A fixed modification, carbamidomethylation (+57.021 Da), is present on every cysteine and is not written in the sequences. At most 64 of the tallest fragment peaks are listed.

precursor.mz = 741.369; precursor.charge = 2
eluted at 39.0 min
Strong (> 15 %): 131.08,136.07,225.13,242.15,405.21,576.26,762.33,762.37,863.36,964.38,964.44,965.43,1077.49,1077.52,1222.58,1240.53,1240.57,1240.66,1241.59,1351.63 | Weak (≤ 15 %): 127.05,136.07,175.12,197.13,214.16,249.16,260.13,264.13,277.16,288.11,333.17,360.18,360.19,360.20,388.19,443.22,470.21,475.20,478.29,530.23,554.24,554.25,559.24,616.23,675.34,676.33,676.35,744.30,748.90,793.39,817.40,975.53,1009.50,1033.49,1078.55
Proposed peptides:
1. IQYLTTWQDGEK - 0.99
Intensity explained: 51%
Cleavages seen: 7 of 11
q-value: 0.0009
Measured neutral mass: 1480.723 Da
Residues whose order the peaks leave open: I1-Q2, Q8-D9, G10-K12
Peaks accounted for:
136.07 Y immonium
214.16 a2
225.13 b2-NH3
242.15 b2
333.17 y3
388.19 b3-NH3
405.21 b3
559.24 y5-NH3
576.26 y5
676.33 y11-NH3^2
744.30 y6-H2O
762.33 y6
863.36 y7
964.44 y8
1077.52 y9
1222.58 y10-H2O
1240.57 y10
1241.59 y10 iso1
1351.63 y11-NH3

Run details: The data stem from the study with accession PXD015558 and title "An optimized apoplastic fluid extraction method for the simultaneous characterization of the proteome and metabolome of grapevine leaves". The sample was prepared from Vitis vinifera. Apoplastic fluid from vacuum-infiltrated leaves; proteins precipitated with ammonium acetate in methanol, separated by 1D gel into two fractions, in-gel trypsin digestion; nanoLC425 Eksigent coupled to a TripleTOF 6600, search against NCBI Vitis vinifera. Experimental condition: material: leaf apoplastic fluid; extract: apoplastic proteins, methanol/ammonium acetate precipitated, in-gel trypsin digest. Proteolysis: trypsin. Tandem mass spectra were obtained on TripleTOF 6600.